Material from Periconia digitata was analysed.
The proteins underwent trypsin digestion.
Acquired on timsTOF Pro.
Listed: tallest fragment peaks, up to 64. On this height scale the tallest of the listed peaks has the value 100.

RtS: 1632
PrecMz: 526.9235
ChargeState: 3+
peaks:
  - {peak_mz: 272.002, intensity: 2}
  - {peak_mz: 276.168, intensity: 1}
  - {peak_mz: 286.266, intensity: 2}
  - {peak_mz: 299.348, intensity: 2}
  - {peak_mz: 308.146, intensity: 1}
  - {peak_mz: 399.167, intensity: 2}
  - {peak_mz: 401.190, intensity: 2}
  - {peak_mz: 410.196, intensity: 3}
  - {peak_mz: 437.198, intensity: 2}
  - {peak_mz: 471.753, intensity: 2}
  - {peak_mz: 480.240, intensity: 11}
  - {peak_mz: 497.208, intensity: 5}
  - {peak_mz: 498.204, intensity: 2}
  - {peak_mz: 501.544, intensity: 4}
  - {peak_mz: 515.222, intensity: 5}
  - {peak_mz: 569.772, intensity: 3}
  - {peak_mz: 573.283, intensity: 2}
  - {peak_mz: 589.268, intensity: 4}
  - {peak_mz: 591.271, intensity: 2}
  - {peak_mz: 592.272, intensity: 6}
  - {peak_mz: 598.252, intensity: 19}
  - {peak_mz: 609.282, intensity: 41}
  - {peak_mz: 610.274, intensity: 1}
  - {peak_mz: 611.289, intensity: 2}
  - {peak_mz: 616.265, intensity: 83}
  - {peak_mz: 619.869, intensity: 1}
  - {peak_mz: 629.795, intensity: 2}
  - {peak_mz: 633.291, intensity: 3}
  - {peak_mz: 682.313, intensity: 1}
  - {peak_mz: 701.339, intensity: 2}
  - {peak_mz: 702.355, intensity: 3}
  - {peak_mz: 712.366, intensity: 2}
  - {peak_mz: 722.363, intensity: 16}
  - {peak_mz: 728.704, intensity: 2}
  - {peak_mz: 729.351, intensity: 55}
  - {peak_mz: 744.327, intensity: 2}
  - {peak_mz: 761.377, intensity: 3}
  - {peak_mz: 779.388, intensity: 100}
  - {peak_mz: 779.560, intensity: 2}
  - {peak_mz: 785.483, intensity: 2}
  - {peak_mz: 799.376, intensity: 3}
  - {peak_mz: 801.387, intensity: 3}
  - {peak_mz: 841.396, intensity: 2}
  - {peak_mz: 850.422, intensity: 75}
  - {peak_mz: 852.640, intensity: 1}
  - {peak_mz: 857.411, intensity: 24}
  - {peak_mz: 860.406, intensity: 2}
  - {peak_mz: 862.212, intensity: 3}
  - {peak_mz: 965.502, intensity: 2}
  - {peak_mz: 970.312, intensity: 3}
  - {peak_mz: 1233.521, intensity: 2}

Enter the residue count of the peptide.
Length: 14 residues.

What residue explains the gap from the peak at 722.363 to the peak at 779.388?
Spacing 57.025 -> glycine (G), residue mass 57.021.

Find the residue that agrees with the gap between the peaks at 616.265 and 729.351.
The spacing comes out at 113.086. That corresponds to leucine or isoleucine (L/I), residue mass 113.084.

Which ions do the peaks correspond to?
480.240	y4
609.282	y5 +E
722.363	y6 +I
779.388	y7 +G
850.422	y8 +A
515.222	b4
616.265	b5 +T
729.351	b6 +I
857.411	b8 +AG
276.168	y2-H2O
591.271	y5-H2O
592.272	y5-NH3
761.377	y7-H2O
497.208	b4-H2O
498.204	b4-NH3
598.252	b5-H2O
569.772	b11-H2O²⁺

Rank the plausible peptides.
RQDDTIAGIEGEFK, 99%

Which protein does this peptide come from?
Uncharacterized protein (PDIGIT_LOCUS7175, A0A9W4UFV2), residues 217 to 230.